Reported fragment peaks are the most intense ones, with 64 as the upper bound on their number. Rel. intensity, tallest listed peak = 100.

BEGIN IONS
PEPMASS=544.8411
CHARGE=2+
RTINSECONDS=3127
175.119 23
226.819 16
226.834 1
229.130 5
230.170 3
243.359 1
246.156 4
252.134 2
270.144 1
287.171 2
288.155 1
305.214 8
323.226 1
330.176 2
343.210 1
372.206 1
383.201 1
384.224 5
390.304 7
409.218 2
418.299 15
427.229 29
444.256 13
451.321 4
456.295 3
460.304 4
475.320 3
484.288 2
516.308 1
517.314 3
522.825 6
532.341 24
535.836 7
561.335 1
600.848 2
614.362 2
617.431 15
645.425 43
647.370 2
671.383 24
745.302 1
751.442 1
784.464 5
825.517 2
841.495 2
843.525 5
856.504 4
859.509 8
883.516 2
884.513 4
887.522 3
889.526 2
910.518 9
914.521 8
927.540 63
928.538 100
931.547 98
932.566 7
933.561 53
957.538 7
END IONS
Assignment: [TMTpro]-IGGIPTAR (secure, 99%)
PTMs: a TMTpro tag on the N-terminus
Formula: C42[13C]7H86N12[15N]2O13
Calculated mass: 1087.6674 Da
From protein: 2-succinyl-5-enolpyruvyl-6-hydroxy-3-cyclohexene-1-carboxylate synthase (menD, Q6MHQ6)
Residues: 267-274
Precursor neutral mass: 1087.668 Da
Interpreted peaks: 175.119 is y1; 246.156 is y2; 444.256 is y4; 614.362 is y6; 671.383 is y7; 418.299 is b1; 475.320 is b2; 532.341 is b3; 645.425 is b4; 843.525 is b6; 229.130 is y2-NH3; 330.176 is y3-NH3; 427.229 is y4-NH3; 825.517 is b6-H2O; 390.304 is a1; 617.431 is a4; 535.836 is parent-H2O++; 252.134 is internal-PTA-H2O; 270.144 is internal-PTA; 305.214 is intact tag

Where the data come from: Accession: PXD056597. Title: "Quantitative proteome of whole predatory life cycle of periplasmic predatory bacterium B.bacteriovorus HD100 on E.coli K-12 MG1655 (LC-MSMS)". Organism: Bdellovibrio bacteriovorus HD100. Experimental condition: strain: HD100 and K-12 MG1655; material: cell pellet; genotype: wild type; medium: Ca/HEPES buffer. The enzyme used for digestion was trypsin. The measurements were made on Orbitrap Fusion Lumos.